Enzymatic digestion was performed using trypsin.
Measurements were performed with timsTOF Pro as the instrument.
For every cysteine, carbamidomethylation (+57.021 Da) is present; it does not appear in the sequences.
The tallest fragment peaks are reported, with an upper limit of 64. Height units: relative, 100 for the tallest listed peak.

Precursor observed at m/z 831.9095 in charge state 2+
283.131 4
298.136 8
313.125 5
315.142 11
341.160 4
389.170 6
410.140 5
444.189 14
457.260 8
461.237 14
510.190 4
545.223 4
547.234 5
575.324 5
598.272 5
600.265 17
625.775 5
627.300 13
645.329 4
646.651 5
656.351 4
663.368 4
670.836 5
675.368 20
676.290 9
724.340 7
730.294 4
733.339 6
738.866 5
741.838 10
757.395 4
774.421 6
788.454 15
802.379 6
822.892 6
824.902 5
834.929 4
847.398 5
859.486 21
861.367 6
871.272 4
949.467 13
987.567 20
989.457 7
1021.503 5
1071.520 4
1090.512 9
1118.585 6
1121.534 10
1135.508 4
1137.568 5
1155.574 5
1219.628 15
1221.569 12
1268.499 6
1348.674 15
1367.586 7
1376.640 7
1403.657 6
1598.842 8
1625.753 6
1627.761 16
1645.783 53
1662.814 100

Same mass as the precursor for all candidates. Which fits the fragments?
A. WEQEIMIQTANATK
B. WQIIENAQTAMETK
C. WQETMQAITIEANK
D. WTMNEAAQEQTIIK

C
b and y ions matched to peaks: 3 for A, 4 for B, 10 for C and 2 for D.

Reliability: confident, 99%
Identified fragments:
315.142 b(2)
444.189 b(3)
461.237 y(4)
675.368 y(6)
738.866 y(13)++
788.454 y(7)
822.892 p-H2O++
859.486 y(8)
1118.585 y(10)
1219.628 y(11)
1348.674 y(12)
1662.814 p